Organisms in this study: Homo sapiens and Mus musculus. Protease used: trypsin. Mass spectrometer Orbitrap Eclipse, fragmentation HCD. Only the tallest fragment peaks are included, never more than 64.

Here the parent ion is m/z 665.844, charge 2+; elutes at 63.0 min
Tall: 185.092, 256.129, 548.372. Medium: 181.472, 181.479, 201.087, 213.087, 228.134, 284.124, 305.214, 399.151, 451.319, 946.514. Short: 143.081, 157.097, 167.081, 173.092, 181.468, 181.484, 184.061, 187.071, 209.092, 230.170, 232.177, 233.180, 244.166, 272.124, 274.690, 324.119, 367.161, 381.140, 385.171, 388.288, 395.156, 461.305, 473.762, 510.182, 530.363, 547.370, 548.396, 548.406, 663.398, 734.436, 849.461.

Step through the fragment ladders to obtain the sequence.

The precursor at m/z 665.844 with charge 2+ has a neutral mass of 1329.673 Da.

y ions, from the C-terminus, starting at water plus a proton (19.018):
y1 451.319: +432.301 = K(+304.21)
y2 548.372: +97.053 = P
y3 663.398: +115.026 = D
y4 734.436: +71.038 = A
y5 849.461: +115.025 = D
y6 946.514: +97.053 = P
Between the last y ion and the whole peptide (MH+): 384.17 = a stretch of undetermined residues

b ladder from the N-terminus, baseline proton = 1.007:
b2 185.092: +184.085 = a gap that fits P + S (order open)
b3 256.129: +71.037 = A
b4 385.171: +129.042 = E

These steps get as far as {184.085}AEPDADPK[+304.2071], leaving the gaps open.

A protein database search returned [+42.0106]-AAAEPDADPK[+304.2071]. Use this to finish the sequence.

184.085: [+42.0106]-AA, 184.085 by calculation
The whole peptide comes to 1329.674 Da, against 1329.673 measured.

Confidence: confident, 99%
What each peak is: 548.372 y2, 185.092 b2, 256.129 b3, 399.151 internal-PDAD, 213.087 internal-PD, 451.319 y1, 284.124 internal-PDA, 201.087 internal-AE, 946.514 y6, 305.214 intact tag, 228.134 a3, 734.436 y4, 663.398 y3, 143.081 internal-AA, 272.124 internal-AAE, 849.461 y5, 157.097 a2, 473.762 y6++, 187.071 internal-DA, 173.092 internal-AE-CO, 367.161 b4-H2O, 530.363 y2-H2O, 385.171 b4, 167.081 b2-H2O